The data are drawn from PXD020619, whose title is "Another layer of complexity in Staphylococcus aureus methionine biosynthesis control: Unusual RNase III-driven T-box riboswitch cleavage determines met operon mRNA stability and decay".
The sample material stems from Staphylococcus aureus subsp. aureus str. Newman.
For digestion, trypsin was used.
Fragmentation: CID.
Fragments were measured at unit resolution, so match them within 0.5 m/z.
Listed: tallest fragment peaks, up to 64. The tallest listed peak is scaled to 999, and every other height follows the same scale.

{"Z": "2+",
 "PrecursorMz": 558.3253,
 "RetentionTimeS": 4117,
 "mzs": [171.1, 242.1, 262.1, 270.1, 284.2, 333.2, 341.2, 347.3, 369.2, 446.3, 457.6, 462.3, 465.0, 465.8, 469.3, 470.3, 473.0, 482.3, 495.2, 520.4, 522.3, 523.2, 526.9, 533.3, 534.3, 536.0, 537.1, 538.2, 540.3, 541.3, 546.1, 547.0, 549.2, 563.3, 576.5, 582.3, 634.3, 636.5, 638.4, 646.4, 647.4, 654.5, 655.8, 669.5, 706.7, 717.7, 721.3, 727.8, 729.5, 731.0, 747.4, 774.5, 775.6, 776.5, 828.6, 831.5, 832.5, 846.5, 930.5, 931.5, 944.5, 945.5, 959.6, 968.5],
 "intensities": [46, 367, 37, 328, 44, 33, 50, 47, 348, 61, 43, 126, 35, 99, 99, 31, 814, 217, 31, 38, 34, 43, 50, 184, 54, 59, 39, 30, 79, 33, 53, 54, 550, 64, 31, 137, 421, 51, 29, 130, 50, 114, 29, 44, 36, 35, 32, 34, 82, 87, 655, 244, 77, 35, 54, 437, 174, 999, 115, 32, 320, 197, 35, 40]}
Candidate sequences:
- [+57.0215]-VLVIATDTAR (moderate)
Observed mass: 1114.636 Da
Fragment ions: y3 (347.3); y4 (462.3); y5 (563.3); y6 (634.3); y7 (747.4); y8 (846.5); y9 (959.6); b2 (270.1); b3 (369.2); b4 (482.3); b6 (654.5); b6-H2O (636.5); a2 (242.1); a3 (341.2); p-H2O 2+ (549.2)